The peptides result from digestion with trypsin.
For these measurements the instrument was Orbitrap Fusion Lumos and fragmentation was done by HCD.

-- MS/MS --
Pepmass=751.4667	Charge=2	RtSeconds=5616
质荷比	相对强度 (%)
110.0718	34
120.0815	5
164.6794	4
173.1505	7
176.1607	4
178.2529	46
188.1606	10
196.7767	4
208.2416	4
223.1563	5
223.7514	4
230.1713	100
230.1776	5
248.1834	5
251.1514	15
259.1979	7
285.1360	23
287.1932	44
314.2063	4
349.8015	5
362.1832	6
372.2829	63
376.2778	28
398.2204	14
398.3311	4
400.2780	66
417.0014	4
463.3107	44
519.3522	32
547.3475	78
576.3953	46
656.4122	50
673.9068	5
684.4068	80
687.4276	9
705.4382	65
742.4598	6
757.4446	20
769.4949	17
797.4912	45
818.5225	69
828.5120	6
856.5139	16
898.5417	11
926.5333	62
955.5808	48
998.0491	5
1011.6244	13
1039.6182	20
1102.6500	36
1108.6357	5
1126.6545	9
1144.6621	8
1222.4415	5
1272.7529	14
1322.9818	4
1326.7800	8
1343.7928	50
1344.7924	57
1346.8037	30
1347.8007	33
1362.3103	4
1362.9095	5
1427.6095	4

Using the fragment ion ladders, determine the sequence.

Precursor m/z = 751.4667, charge = 2+, neutral mass = 1500.919 Da.

Reading the y ions from the C-terminus, with water plus a proton (19.018) as the start:
y1 376.2778: +357.2600 = K(+229.16)
y2 463.3107: +87.0329 = S
y3 576.3953: +113.0846 = L/I
y4 705.4382: +129.0429 = E
y5 818.5225: +113.0843 = L/I
y6 955.5808: +137.0583 = H
y7 1102.6500: +147.0692 = F
From the end of the y ladder to the whole peptide (MH+): 399.28 = possibly A + V, or G + L/I, after taking off the terminal +229.16

Reading the b ions from the N-terminus, with a proton (1.007) as the start:
b1 287.1932: +286.1859 = G with the terminal +229.16
b2 400.2780: +113.0848 = L/I
b3 547.3475: +147.0695 = F
b4 684.4068: +137.0593 = H
b5 797.4912: +113.0844 = L/I
b6 926.5333: +129.0421 = E
b7 1039.6182: +113.0849 = L/I
b8 1126.6545: +87.0363 = S
MH+ - H2O - last b ion: 357.26 = K(+229.16)

The matching peptide is (+229.16)-GIFHLELSK(+229.16); 1500.907 Da is its calculated mass. The mass differences alone cannot distinguish L from I.

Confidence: very high
Peak labels: 376.2778 (y1 +K(+229.16)), 463.3107 (y2 +S), 576.3953 (y3 +L), 705.4382 (y4 +E), 818.5225 (y5 +L), 955.5808 (y6 +H), 1102.6500 (y7 +F), 287.1932 (b1 +(+229.16)-G), 400.2780 (b2 +I), 547.3475 (b3 +F), 684.4068 (b4 +H), 797.4912 (b5 +L), 926.5333 (b6 +E), 1039.6182 (b7 +L), 1126.6545 (b8 +S), 687.4276 (y4-H2O), 1108.6357 (b8-H2O), 259.1979 (a1), 372.2829 (a2), 519.3522 (a3), 656.4122 (a4), 769.4949 (a5), 898.5417 (a6), 1011.6244 (a7), 742.4598 (parent-H2O 2+), 223.1563 (internal-HL-CO), 251.1514 (internal-HL), 285.1360 (internal-FH), 398.2204 (internal-IFH), 110.0718 (immonium H), 120.0815 (immonium F), 230.1713 (tag ion)